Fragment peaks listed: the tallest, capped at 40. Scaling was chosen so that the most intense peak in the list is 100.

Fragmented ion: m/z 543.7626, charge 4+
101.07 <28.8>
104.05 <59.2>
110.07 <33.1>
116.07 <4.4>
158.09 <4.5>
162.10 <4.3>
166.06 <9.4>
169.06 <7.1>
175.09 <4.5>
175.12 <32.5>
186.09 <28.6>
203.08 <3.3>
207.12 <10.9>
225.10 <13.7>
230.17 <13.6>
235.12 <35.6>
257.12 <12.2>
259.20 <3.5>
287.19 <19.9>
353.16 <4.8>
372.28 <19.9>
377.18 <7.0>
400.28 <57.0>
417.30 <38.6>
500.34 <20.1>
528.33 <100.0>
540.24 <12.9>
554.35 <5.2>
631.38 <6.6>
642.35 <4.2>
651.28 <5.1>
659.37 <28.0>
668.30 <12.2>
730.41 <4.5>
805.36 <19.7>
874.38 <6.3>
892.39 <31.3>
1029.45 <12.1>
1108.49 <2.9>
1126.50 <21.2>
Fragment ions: 101.07 is immonium Q; 104.05 is immonium M; 110.07 is immonium H; 158.09 is y1-NH3; 175.09 is int. MA-CO; 175.12 is y1; 186.09 is int. GQ; 203.08 is int. MA; 207.12 is int. PH-CO; 225.10 is int. HS; 230.17 is intact tag; 235.12 is int. PH; 257.12 is int. AGQ; 259.20 is a1; 287.19 is b1; 353.16 is int. SHQ; 372.28 is a2; 377.18 is y3; 400.28 is b2; 500.34 is a3; 528.33 is b3; 540.24 is y4; 631.38 is a4; 642.35 is b4-NH3; 651.28 is y5-NH3; 659.37 is b4; 668.30 is y5; 730.41 is b5; 805.36 is y6; 874.38 is y7-H2O; 892.39 is y7; 1029.45 is y8; 1108.49 is y9-H2O; 1126.50 is y9
Proposed sequence: (tmt)-GLQMAGQMPHSHQYSDR (very high, 99%)
PTMs: a TMT 6/10/11-plex tag on the N-terminus
Intensity explained: 91%
Protein: Dual specificity tyrosine-phosphorylation-regulated kinase 1A (DYRK1A, Q13627)
Residues: 27-43
Taxon: Homo sapiens
Termini: one end was not made by the enzyme

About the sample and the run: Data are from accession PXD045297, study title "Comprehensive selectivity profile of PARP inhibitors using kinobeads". Organism of origin: Homo sapiens. Conditions of this sample: material: lysate mix of HEK293, K-562, HepG2 cells and placenta; method: kinobeads pull-down, TMT labelled. Digestion was done with trypsin.